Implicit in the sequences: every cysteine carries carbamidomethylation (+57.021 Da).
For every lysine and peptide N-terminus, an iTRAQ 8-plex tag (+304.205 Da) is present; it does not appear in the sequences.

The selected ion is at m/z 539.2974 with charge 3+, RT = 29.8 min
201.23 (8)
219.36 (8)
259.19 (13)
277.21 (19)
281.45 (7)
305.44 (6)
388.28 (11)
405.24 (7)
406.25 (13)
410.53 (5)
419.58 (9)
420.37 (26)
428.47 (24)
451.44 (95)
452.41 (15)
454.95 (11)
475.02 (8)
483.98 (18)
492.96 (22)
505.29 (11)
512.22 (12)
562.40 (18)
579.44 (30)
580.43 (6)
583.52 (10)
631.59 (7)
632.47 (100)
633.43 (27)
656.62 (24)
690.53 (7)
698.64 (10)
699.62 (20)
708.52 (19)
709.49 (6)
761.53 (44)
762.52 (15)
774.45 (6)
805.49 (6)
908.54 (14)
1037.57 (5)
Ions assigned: 451.44 y1 +K; 579.44 y2 +Q; 708.52 y3 +E; 428.47 y4 2+ +M[+15.9949]; 492.96 y5 2+ +E; 420.37 b1 +D; 632.47 b3 +LV; 761.53 b4 +E; 908.54 b5 +M[+15.9949]; 454.95 b5 2+; 1037.57 b6 +E; 583.52 b7 2+ +Q; 562.40 y2-NH3; 690.53 y3-H2O; 483.98 y5-H2O 2+; 452.41 y1 isotope; 580.43 y2 isotope; 633.43 b3 isotope; 709.49 y3 isotope; 762.52 b4 isotope
Top hit: DLVEM[+15.9949]EQK, probability 0.99
Mods: oxidation on M5; Calculated mass: 1614.8748 Da; Explained intensity: 71%; Precursor neutral mass: 1614.870 Da; Order taken from the database: L2-V3

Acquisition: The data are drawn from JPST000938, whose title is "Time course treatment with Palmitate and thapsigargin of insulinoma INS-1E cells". Organism(s): Rattus rattus. Recorded for this sample: material: INS-1E insulinoma cells; strain: INS-1E. Proteins were cut into peptides with trypsin. Acquisition details: instrument LTQ Orbitrap Velos, fragmentation CID. MS2 resolution: low (0.5 m/z tolerance).